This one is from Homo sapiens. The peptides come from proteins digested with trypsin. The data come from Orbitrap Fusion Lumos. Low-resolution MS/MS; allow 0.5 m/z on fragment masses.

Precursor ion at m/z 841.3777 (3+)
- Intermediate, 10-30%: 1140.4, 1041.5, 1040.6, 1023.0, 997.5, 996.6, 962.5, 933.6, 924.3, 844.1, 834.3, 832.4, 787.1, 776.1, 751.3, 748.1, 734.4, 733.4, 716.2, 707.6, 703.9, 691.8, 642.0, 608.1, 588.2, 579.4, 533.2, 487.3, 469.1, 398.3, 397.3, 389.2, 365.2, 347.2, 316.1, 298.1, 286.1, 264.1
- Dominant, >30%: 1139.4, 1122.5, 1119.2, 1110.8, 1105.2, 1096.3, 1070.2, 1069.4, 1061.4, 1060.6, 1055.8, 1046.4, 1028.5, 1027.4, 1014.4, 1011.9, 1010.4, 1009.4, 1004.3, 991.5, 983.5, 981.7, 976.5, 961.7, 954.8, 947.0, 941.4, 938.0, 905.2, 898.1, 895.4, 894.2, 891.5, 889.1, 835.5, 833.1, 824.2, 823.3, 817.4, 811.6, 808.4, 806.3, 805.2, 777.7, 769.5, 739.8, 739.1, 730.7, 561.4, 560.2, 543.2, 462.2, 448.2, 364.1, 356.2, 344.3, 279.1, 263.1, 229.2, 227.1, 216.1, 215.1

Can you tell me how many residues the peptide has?
It contains 22 residues.

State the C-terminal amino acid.
It is lysine (K).

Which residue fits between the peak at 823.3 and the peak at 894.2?
The gap equals 70.9 and corresponds to alanine (A), which has a residue mass of 71.0.

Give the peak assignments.
1009.4 (y(9)), 823.3 (y(7)), 1010.4 (y(9) iso1), 894.2 (y(8)), 739.1 (y(13) 2+), 1122.5 (y(10)), 448.2 (y(4)), 344.3 (b(3)), 229.2 (b(2)), 691.8 (b(12)-H2O 2+), 608.1 (y(5)), 316.1 (a(3))

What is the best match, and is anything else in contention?
LDDYLNTPLPEEIDANTC[+57.0215]GEDK 99%

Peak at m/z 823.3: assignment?
The peak at m/z 823.3 is the ion y(7), which here means the last 7 residues (NTCGEDK), charge 1+.